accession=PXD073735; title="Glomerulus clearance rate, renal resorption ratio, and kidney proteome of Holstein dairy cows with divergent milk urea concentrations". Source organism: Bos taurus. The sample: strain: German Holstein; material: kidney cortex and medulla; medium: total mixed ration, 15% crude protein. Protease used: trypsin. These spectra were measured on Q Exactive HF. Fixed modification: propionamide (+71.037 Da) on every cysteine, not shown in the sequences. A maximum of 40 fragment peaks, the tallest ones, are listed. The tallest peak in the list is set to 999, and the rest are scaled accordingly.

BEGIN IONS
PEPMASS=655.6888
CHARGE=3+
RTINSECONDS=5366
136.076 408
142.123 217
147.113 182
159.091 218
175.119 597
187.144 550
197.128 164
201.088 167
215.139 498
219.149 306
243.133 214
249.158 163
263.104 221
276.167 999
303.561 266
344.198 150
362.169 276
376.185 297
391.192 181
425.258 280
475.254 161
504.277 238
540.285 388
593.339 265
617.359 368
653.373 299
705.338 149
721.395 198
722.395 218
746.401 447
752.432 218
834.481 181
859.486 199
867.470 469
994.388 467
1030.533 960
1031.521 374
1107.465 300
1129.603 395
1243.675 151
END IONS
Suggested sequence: LTFVDFLVYDVLDIHR [very high]
Modified residues: none
Formula: C94H141N21O25
Monoisotopic mass: 1964.0407 Da
Precursor mass error: +1.9 ppm
Matched intensity: 49%
Bonds covered: 9 of 15
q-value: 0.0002
Annotation:
* 1030.533 = y8
* 175.119 = y1
* 187.144 = a2
* 215.139 = b2
* 867.470 = y7
* 136.076 = imm Y
* 1129.603 = y9
* 540.285 = y4
* 653.373 = y5
* 376.185 = internal DFL
* 425.258 = y3
* 362.169 = internal FVD
* 263.104 = internal DF
* 752.432 = y6
* 197.128 = b2-H2O
* 475.254 = internal VDFL
* 344.198 = b3-H2O